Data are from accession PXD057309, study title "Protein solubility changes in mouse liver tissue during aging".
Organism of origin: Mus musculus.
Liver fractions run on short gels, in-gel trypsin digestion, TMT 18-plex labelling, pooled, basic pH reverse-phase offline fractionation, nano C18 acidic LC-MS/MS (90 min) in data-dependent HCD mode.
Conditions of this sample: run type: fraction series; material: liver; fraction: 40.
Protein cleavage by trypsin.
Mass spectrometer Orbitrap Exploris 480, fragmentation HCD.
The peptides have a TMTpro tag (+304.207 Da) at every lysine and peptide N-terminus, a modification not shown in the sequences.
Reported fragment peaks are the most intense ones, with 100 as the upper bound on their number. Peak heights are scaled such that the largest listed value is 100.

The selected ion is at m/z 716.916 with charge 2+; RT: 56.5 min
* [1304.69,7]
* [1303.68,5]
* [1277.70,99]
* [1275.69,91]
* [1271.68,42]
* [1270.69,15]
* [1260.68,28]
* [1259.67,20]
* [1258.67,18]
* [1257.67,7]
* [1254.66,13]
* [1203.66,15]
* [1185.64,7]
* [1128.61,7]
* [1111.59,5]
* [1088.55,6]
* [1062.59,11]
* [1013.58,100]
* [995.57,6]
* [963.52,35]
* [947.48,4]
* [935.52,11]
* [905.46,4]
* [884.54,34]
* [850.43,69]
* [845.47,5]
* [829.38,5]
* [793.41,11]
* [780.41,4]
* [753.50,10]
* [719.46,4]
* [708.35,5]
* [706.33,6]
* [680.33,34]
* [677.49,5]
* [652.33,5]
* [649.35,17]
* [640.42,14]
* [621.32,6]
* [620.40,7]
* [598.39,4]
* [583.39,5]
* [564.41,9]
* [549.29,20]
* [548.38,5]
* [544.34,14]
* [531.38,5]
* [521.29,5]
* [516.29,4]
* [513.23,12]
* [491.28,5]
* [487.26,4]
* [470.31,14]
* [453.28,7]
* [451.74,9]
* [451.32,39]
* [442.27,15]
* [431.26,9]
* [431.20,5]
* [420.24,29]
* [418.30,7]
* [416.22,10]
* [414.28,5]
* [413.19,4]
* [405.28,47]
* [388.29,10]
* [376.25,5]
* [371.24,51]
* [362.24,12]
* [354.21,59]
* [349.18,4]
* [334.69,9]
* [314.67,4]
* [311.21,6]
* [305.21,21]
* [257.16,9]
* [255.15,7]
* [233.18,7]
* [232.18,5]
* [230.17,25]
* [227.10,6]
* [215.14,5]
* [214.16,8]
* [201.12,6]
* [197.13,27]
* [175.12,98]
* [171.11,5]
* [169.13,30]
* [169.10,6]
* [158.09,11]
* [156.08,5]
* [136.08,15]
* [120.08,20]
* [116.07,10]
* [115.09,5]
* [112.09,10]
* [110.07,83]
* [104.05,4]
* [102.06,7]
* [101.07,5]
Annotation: 102.06 is immonium E, 104.05 is immonium M, 112.09 is immonium R-NH3, 158.09 is y1-NH3, 175.12 is y1, 257.16 is y2-NH3, 305.21 is whole tag, 354.21 is y3-NH3, 371.24 is y3, 420.24 is b1, 431.20 is internal-EMLG, 453.28 is y4-NH3, 470.31 is y4, 521.29 is a2, 549.29 is b2, 583.39 is y5, 640.42 is y6, 652.33 is a3, 680.33 is b3, 753.50 is y7, 793.41 is b4, 850.43 is b5, 884.54 is y8, 935.52 is a6, 963.52 is b6, 995.57 is y9-H2O, 1013.58 is y9, 1062.59 is b7
Best match: DEMLGLVPVR (prob. 99%)
Mods: only the fixed ones | Formula: C57[13C]7H110N14[15N]2O18S | Protein: DNA repair protein RAD50 (Rad50, P70388) | Organism: Mus musculus | Measured neutral mass: 1431.817 Da